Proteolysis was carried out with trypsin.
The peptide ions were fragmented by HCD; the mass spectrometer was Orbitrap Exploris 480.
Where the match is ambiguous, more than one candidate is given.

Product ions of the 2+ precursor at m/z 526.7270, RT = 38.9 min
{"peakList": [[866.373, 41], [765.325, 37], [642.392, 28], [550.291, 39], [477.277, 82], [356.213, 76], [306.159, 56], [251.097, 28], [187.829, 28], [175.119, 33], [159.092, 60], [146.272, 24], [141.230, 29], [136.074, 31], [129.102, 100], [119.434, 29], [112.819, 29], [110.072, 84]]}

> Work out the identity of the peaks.
y1+ 175.119, y2+ 306.159, y6+ 765.325, y7+ 866.373, W immonium 159.092

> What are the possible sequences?
WTQDTDMR - near certain